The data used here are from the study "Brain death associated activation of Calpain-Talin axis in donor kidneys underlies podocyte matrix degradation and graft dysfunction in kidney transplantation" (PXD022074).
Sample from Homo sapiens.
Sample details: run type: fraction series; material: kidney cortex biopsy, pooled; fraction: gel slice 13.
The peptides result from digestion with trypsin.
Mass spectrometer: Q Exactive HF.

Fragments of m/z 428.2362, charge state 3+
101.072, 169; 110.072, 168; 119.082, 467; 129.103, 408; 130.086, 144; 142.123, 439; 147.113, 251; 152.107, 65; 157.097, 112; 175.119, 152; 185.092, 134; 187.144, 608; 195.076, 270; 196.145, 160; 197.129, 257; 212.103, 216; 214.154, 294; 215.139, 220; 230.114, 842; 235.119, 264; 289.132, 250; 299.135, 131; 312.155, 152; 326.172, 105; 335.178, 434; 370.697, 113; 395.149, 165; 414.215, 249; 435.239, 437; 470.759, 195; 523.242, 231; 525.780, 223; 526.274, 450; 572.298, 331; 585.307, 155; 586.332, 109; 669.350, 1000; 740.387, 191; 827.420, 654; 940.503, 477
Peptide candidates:
  ITQLSAPHC[Carbamidomethyl]KK (very high, 99%)
Modified residues: carbamidomethylation on C9
Calculated monoisotopic mass: 1281.6863 Da
Share of listed intensity explained: 79%
Cleavages seen: 9 of 10
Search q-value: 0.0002
From protein: 2-aminomuconic semialdehyde dehydrogenase (ALDH8A1, Q9H2A2)
Measured neutral mass: 1281.687 Da
Residues the ladder does not order: C9-K10
Ions assigned: immonium Q at 101.072 | immonium H at 110.072 | y1-H2O at 129.103 | y1-NH3 at 130.086 | y1 at 147.113 | a2 at 187.144 | b2-H2O at 197.129 | int TQ-H2O at 212.103 | b2 at 215.139 | int TQ at 230.114 | int PH at 235.119 | int C[Carbamidomethyl]K at 289.132 | b3-NH3 at 326.172 | y5++ at 335.178 | y6++ at 370.697 | int PHC[Carbamidomethyl] at 395.149 | y7++ at 414.215 | y3 at 435.239 | y8++ at 470.759 | int PHC[Carbamidomethyl]K at 523.242 | y9-H2O++ at 525.780 | y9-NH3++ at 526.274 | y4 at 572.298 | y10++ at 585.307 | y5 at 669.350 | y6 at 740.387 | y7 at 827.420 | y8 at 940.503